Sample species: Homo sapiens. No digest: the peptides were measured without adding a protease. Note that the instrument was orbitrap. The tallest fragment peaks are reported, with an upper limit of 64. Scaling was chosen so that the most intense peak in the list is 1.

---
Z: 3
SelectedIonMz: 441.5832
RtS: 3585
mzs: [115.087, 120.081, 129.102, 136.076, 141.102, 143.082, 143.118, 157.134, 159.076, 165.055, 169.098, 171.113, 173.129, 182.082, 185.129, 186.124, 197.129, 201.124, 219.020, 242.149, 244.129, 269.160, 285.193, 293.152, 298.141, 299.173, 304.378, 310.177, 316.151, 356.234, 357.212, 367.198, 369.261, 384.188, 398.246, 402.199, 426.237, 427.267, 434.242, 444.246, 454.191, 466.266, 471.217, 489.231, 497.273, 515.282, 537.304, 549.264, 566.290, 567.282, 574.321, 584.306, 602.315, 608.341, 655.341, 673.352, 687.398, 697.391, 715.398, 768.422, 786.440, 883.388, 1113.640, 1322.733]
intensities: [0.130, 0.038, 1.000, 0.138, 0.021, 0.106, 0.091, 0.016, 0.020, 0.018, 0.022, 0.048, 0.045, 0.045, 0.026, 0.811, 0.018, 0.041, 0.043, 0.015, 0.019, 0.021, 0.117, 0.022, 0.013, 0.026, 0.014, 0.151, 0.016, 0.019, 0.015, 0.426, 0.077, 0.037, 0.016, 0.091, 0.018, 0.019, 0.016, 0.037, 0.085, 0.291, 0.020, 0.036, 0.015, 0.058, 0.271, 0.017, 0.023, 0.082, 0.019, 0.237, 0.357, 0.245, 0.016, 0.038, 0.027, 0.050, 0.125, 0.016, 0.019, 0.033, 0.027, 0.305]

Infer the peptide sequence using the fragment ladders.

In neutral form, the 3+ precursor at m/z 441.5832 has a mass of 1321.728 Da.

The y series is read from the C-terminus and starts from water plus a proton (19.018):
y1 182.082: +163.064 = Y
y2 310.177: +128.095 = K
y3 367.198: +57.021 = G
y4 466.266: +99.068 = V
y5 537.304: +71.038 = A
y6 608.341: +71.037 = A
Spacing between the final y ion and MH+: 714.39 = unidentified residues

The b-ion series, read from the N-terminus, with a start of 1.007 (one proton):
b2 159.076: +158.069 = perhaps A + S, or G + T (order unknown)
b4 402.199: +243.123 = perhaps D + K, or R + S (order unknown)
b5 515.282: +113.083 = L/I
b6 602.315: +87.033 = S
b7 715.398: +113.083 = L/I
b8 786.440: +71.042 = A

Reading, N- to C-terminus: [158.069 Da][243.123 Da]LSLAAVGKY (unresolved stretches are given as masses). L stands for leucine or isoleucine, which have the same mass.

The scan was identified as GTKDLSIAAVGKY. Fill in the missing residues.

- GT: calculated 158.069, observed 158.069
- KD: calculated 243.122, observed 243.123
Its calculated mass is 1321.724 Da, and the precursor gives 1321.728.

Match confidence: confident
Peak assignments:
- 115.087: int(AA-28)
- 136.076: Imm-Y
- 143.082: int(AA)
- 143.118: int(AV-28)
- 157.134: int(IA-28)
- 159.076: b2
- 171.113: int(AV)
- 173.129: int(LS-28)
- 182.082: y1
- 185.129: int(IA)
- 186.124: int(GK)
- 201.124: int(LS)
- 242.149: int(AAV)
- 244.129: int(KD)
- 285.193: int(VGK)
- 293.152: y2-17
- 298.141: int(DLS-18)
- 299.173: int(AAVG)
- 310.177: y2
- 316.151: int(DLS)
- 357.212: int(KDL)
- 367.198: y3
- 384.188: b4-18
- 402.199: b4
- 444.246: int(KDLS)
- 466.266: y4
- 497.273: b5-18
- 515.282: b5
- 537.304: y5
- 574.321: y11-17^2+
- 584.306: b6-18
- 602.315: b6
- 608.341: y6
- 697.391: b7-18
- 715.398: b7
- 768.422: b8-18
- 786.440: b8
- 1322.733: precursor